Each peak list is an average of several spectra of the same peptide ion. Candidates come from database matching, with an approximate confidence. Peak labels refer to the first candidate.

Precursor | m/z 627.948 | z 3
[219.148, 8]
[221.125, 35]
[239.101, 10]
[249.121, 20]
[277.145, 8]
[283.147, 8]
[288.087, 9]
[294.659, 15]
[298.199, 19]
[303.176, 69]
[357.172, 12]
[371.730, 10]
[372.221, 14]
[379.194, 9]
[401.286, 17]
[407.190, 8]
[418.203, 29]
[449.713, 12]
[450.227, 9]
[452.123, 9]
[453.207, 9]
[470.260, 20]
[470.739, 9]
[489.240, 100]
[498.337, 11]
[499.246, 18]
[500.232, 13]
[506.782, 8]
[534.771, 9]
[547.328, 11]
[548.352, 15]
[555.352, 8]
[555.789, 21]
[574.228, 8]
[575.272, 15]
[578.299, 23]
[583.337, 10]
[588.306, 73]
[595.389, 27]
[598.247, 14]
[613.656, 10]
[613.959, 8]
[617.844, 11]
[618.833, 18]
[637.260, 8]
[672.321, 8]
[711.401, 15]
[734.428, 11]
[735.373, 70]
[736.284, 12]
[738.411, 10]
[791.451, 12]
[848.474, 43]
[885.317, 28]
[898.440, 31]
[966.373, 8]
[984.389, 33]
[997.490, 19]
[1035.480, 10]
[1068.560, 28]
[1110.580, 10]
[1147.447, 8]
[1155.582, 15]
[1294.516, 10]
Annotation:
y2 303.18
y3 418.20
y4 489.24
y5 588.31
y5²⁺ 294.66
y6 735.37
y7 898.44
y7²⁺ 449.71
y8 997.49
b2 249.12
b5 598.25
b8 885.32
b9 984.39
b10 1147.45
b11 1294.52
b6-H2O 637.26
b9-H2O 966.37
a2 221.13
Peptide call: TFSDFGDDVYFVADQR
Reliability: confident
Could also be: nothing close
Modifications: none
Elemental formula: C85H116N20O29
Backbone bonds with an ion: 9 of 15
Protein: Polyamine oxidase 1 (MPAO1, O64411)
Taxon: Zea mays

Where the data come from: Sample organism: Zea mays. Spectra were acquired by CID fragmentation.